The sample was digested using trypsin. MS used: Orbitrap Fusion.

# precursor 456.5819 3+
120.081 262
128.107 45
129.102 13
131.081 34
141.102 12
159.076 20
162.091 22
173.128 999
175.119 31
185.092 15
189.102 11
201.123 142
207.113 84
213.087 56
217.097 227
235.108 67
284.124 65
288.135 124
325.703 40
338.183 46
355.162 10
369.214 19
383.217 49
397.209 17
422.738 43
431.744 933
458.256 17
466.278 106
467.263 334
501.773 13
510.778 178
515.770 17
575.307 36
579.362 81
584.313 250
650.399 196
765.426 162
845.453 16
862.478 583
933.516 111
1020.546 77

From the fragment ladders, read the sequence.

The 3+ precursor ion, m/z 456.5819, has neutral mass 1366.724 Da.

y ladder (C-terminus first), start = water + proton (19.018):
y1 175.119: +156.101 = R
y2 338.183: +163.064 = Y
y3 466.278: +128.095 = K
y4 579.362: +113.084 = L/I
y5 650.399: +71.037 = A
y6 765.426: +115.027 = D
y7 862.478: +97.052 = P
y8 933.516: +71.038 = A
y9 1020.546: +87.030 = S
Remainder from the last y ion to MH+: 347.19 = residues not identified by this step

These singly charged ions give only part of the sequence: (347.19 Da)SAPDALKYR. Each L may be isoleucine.

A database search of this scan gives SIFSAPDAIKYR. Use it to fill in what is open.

347.19 Da is SIF, whose residues add up to 347.185.
The peptide's calculated mass is 1366.725 Da.

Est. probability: 0.99
Assignments: y1 175.119; y2 338.183; y3 466.278; y4 579.362; y5 650.399; y5²⁺ 325.703; y6 765.426; y6²⁺ 383.217; y7 862.478; y7²⁺ 431.744; y8 933.516; y8²⁺ 467.263; y9 1020.546; y9²⁺ 510.778; y10²⁺ 584.313; b2 201.123; y7-NH3 845.453; y7-H2O²⁺ 422.738; y8-H2O²⁺ 458.256; y9-H2O²⁺ 501.773; y10-H2O²⁺ 575.307; a2 173.128; int(SA-CO) 131.081; int(SA) 159.076; int(PD-CO) 185.092; int(FS-CO) 207.113; int(PD) 213.087; int(FS-H2O) 217.097; int(FS) 235.108; int(APD) 284.124; int(APDA) 355.162; int(PDAI) 397.209; Imm-F 120.081